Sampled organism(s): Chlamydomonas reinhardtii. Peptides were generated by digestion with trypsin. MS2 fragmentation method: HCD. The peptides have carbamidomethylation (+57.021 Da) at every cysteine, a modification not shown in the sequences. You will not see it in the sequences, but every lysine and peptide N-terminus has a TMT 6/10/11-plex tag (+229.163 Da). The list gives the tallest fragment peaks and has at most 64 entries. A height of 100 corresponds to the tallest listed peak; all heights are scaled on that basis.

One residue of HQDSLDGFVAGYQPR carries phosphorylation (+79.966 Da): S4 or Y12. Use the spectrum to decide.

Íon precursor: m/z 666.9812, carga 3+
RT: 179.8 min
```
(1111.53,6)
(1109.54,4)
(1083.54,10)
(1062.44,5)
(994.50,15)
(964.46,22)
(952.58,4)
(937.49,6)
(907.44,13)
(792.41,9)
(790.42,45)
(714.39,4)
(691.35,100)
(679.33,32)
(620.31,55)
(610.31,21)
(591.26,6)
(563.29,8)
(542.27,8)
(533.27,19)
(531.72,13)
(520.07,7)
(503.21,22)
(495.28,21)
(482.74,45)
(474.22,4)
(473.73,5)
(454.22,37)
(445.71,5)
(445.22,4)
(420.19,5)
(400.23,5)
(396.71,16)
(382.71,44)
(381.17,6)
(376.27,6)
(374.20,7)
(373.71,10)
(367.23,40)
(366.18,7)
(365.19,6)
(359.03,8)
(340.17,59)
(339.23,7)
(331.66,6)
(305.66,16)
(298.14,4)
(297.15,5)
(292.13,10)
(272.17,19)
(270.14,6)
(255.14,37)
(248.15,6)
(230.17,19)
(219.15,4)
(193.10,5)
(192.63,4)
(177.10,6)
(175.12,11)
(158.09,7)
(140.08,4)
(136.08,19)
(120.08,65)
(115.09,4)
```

ion(s): y5 at 620.31, y6 at 691.35 and y7 at 790.42 | fits: S4 | does not fit: Y12. The site is S4, that is, HQDS[Phospho]LDGFVAGYQPR.

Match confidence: 99%
Annotated peaks:
y6	691.35
immonium F	120.08
b4-H3PO4++	340.17
y5	620.31
b7-H3PO4++	482.74
y7	790.42
b1	367.23
b6-H3PO4++	454.22
y2-NH3	255.14
b4-H3PO4	679.33
b6++	503.21
b7-H3PO4	964.46
b3	610.31
b2	495.28
immonium Y	136.08
tag ion	230.17
y2	272.17
b3++	305.66
b5-H3PO4++	396.71
y9	994.50
b7++	531.72
b6-H3PO4	907.44
y1	175.12
YQ internal	292.13
b5-H3PO4	792.41
y4	563.29
y1-NH3	158.09
a1	339.23
b8-H3PO4	1111.53
b2++	248.15
y8	937.49
y3	400.23
b7	1062.44
b3-NH3++	297.15
AGYQ internal	420.19
y10	1109.54